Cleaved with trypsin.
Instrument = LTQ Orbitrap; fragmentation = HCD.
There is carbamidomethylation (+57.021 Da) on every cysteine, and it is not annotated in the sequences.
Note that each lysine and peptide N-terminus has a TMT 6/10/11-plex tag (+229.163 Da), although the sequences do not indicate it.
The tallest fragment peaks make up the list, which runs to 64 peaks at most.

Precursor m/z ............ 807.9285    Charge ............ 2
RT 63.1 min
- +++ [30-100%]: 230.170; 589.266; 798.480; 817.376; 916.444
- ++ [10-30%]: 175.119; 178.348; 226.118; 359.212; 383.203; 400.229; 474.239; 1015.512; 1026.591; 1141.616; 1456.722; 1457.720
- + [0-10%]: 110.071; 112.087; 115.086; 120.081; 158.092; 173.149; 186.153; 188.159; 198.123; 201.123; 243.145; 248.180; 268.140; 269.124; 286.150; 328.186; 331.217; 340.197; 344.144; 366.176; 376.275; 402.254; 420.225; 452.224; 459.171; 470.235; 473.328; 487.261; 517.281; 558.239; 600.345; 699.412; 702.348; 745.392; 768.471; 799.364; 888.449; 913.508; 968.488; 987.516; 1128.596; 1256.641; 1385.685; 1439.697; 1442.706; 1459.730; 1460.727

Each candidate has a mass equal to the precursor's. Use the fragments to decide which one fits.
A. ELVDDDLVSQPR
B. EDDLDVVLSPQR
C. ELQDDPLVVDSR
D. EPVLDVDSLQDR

Option: B; peptide: EDDLDVVLSPQR. Matched ions (b and y): 8 for A, 18 for B, 5 for C and 3 for D.

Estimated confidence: 99%
Peak labels: 112.087 = R-NH3 immonium | 158.092 = y1-NH3 | 175.119 = y1 | 198.123 = PQ-CO internal | 201.123 = LS internal | 226.118 = PQ internal | 230.170 = cleaved tag | 286.150 = y2-NH3 | 328.186 = LDV internal | 331.217 = a1 | 344.144 = DDL internal | 359.212 = b1 | 383.203 = y3-NH3 | 400.229 = y3 | 459.171 = DDLD internal | 470.235 = y4-NH3 | 474.239 = b2 | 487.261 = y4 | 589.266 = b3 | 600.345 = y5 | 699.412 = y6 | 702.348 = b4 | 798.480 = y7 | 799.364 = b5-H2O | 817.376 = b5 | 888.449 = a6 | 913.508 = y8 | 916.444 = b6 | 987.516 = a7 | 1015.512 = b7 | 1026.591 = y9 | 1128.596 = b8 | 1141.616 = y10 | 1256.641 = y11